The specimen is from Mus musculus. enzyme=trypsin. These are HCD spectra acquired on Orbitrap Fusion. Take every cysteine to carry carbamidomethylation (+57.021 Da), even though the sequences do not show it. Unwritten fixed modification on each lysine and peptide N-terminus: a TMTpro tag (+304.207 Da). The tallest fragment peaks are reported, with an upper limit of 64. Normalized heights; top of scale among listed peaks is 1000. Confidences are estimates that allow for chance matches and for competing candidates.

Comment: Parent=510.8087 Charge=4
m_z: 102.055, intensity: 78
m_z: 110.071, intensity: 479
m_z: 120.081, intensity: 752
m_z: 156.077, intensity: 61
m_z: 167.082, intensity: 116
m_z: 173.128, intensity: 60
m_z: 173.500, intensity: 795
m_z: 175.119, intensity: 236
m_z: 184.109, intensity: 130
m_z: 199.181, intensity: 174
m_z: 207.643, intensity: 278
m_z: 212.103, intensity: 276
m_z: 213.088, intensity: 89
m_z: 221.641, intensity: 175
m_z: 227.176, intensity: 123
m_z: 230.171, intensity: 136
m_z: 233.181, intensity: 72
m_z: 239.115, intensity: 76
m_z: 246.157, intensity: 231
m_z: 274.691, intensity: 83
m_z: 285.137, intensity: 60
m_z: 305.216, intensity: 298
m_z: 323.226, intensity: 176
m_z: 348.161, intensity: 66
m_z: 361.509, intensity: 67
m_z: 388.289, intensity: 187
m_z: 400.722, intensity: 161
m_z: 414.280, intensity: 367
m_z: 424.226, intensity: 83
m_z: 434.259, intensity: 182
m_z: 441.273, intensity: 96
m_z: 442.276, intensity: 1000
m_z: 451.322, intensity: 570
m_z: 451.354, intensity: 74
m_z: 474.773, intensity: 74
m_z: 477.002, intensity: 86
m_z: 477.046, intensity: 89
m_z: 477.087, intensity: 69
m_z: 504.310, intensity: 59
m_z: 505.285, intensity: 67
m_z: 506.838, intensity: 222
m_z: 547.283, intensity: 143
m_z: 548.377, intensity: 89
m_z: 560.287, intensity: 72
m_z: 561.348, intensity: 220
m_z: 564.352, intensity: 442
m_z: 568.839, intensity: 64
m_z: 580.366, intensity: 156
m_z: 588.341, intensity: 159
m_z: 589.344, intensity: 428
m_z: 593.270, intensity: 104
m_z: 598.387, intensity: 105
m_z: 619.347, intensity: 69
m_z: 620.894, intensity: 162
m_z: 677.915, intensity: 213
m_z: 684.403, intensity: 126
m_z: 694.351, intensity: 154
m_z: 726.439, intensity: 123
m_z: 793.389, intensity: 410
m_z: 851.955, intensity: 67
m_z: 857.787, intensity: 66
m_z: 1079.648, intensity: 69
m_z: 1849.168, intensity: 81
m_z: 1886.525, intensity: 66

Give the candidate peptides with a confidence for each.
HFPNIDKEK
Estimated confidence: firm

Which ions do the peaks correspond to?
- 102.055: imm E
- 110.071: imm H
- 120.081: imm F
- 184.109: int PN-CO
- 212.103: int PN
- 221.641: b1^2+
- 305.216: whole tag
- 400.722: b4^2+
- 414.280: a1
- 442.276: b1
- 451.322: y1
- 506.838: y3^2+
- 561.348: a2
- 564.352: y4^2+
- 580.366: y2
- 589.344: b2
- 620.894: y5^2+
- 677.915: y6^2+
- 726.439: y7^2+

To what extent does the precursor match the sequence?
Calc. m/z 510.8069, error +3.5 ppm.

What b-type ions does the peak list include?
b1, b2 and b4.

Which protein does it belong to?
Cytoplasmic dynein 1 heavy chain 1 (Dync1h1, Q9JHU4), residues 2855 to 2863.

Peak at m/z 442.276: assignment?
The peak at m/z 442.276 belongs to b1, i.e. the first residue (H), charge 1+.